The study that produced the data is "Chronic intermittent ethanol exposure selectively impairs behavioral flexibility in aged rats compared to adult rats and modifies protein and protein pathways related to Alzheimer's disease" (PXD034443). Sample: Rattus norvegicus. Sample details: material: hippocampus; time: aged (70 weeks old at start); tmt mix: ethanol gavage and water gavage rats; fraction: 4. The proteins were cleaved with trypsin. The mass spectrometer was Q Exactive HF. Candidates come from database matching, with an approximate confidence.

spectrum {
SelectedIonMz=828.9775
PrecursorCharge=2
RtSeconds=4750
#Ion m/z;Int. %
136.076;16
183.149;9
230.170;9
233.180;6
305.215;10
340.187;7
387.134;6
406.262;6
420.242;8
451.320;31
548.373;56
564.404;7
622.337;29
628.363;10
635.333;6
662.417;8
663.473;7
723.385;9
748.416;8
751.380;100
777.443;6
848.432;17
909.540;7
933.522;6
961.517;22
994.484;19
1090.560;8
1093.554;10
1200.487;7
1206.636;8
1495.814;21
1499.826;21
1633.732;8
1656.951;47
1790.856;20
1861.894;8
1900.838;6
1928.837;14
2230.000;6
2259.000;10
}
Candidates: {"(+304.21)-DQSIMDVLK(+304.21)": 0.99}
PTMs: a TMTpro tag on the N-terminus and a TMTpro tag on K9 | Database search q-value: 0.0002 | Protein: E3 ubiquitin-protein ligase (Ubr3, D4A7F0) | Location: 366-374 | Protein's organism: Rattus norvegicus | Measured neutral mass: 1655.940 Da | Order not shown by the fragments: Q2-S3, M5-D6
Peaks accounted for:
1656.951  p+
451.320  y1+
994.484  b6+
1093.554  b7+
305.215  tag ion
420.242  b1+
748.416  b4+
1206.636  b8+
663.473  y3+
564.404  y2+
909.540  y5+
635.333  b3+